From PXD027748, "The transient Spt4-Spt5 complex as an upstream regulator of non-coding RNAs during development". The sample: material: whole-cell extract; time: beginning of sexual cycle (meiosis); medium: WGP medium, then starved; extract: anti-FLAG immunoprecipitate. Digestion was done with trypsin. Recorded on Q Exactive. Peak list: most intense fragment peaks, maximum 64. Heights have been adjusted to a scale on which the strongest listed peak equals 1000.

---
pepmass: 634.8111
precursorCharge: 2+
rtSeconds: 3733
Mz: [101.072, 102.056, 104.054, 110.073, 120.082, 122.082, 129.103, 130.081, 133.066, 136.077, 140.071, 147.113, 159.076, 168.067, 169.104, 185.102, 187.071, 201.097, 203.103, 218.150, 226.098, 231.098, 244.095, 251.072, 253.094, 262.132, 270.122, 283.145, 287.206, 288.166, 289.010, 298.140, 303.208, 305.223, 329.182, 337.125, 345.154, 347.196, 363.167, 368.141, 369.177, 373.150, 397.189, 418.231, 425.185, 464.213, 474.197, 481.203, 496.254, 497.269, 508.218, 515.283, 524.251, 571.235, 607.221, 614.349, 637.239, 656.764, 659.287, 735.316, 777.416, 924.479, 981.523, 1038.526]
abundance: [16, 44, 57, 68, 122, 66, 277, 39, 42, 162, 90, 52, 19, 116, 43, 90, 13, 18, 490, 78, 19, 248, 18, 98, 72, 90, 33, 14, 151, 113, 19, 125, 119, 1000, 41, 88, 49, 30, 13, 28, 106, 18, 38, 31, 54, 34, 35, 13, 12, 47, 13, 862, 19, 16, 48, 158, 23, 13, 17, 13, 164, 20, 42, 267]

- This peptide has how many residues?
  12 residues.

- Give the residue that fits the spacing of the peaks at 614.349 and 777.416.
  It works out to 163.067, which fits tyrosine (Y) (residue mass 163.063).

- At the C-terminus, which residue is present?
  Lysine, i.e. K.

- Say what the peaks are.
  y1 +K 147.113
y2 +A 218.150
y3 +E 347.196
y4 +A 418.231
y5 +P 515.283
y6 +V 614.349
y7 +Y 777.416
y8 +F 924.479
y10 +GG 1038.526
b2 +TE 231.098
y1-H2O 129.103
y3-H2O 329.182
y5-H2O 497.269
b5-H2O 474.197
a2 203.103
internal EG-CO 159.076
internal EG 187.071
internal EGG 244.095
internal PAE 298.140
internal PAEA 369.177
internal GGFY 425.185
immonium E 102.056
immonium F 120.082
immonium Y 136.077

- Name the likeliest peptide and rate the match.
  {"TEGGFYVPAEAK": "confident"}

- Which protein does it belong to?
  Large ribosomal subunit protein uL30B (Rpl7-2, A0BD73), residues 77 to 88; number of other genes with the same peptide: 1.

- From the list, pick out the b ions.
  b2.